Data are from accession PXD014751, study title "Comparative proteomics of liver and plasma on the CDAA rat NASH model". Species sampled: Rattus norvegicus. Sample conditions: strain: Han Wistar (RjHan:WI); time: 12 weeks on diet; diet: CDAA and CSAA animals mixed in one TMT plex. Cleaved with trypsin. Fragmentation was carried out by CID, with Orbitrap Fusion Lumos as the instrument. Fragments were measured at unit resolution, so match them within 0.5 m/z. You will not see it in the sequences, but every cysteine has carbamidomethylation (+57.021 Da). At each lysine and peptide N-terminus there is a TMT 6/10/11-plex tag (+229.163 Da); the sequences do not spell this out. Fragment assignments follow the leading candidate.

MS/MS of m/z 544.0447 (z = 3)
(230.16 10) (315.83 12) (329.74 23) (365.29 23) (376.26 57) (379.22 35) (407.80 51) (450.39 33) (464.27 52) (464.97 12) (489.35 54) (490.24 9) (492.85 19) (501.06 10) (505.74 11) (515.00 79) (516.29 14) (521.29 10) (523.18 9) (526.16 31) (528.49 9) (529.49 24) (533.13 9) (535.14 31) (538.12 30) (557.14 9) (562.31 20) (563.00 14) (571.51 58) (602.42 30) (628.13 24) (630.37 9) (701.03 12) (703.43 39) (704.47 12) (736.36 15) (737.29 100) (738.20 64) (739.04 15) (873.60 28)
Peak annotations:
376.26	y_1
489.35	y_2
602.42	y_3
703.43	y_4
873.60	y_6
329.74	b_2^2
379.22	b_3^2
407.80	b_4^2
464.27	b_5^2
515.00	b_6^2
571.51	b_7^2
628.13	b_8^2
630.37	a_2
538.12	precursor-18^3
490.24	y_2 M+1
704.47	y_4 M+1
Likeliest peptide: KAVGITLIK
Match confidence: high
Modifications: only the fixed ones; Monoisotopic mass: 1629.1161 Da; Precursor mass error: -2.4 ppm; Explained intensity: 53%; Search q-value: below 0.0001; Residues whose order the peaks leave open: K1-A2